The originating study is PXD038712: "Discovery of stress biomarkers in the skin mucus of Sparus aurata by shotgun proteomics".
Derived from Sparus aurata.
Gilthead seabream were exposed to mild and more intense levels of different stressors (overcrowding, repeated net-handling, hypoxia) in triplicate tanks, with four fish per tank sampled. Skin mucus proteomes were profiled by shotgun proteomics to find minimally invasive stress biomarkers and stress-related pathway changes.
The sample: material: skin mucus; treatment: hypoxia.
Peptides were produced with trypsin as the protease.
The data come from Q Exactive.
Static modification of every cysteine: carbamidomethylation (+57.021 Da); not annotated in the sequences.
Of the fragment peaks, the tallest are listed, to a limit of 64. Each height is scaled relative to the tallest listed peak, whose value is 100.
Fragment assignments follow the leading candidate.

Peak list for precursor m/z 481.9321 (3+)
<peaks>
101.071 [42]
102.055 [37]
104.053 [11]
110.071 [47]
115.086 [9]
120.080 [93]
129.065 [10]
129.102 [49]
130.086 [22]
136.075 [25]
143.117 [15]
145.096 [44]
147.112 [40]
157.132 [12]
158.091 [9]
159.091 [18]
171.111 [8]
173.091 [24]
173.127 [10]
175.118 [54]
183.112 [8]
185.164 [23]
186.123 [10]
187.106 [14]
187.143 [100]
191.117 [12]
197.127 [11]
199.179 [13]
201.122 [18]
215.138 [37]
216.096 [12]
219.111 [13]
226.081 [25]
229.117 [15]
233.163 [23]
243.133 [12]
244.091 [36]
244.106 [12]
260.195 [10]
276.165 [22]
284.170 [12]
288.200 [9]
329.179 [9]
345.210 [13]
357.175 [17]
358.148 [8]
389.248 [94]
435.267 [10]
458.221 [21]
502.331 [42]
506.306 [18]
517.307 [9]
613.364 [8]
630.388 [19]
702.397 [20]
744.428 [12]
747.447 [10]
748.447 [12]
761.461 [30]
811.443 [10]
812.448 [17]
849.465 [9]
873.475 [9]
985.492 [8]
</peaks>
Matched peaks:
101.071,imm(Q)
102.055,imm(E)
158.091,y1-17
175.118,y1
186.123,y3-18^2
187.143,a2
197.127,b2-18
215.138,b2
276.165,y2
329.179,b3
357.175,int(INE)
389.248,y3
458.221,b4
502.331,y4
613.364,y5-17
630.388,y5
744.428,y6
873.475,y7
Candidate sequences:
1) TINEIENQILTR: 0.99
Chemical formula: C61H106N18O22 | Theoretical neutral mass: 1442.7729 Da | Mass error: +1.1 ppm | Matched intensity: 39% | Source protein: Actinin, alpha 1 (ACTN1, A0A671YBY3) | Order not shown by the fragments: T1-I2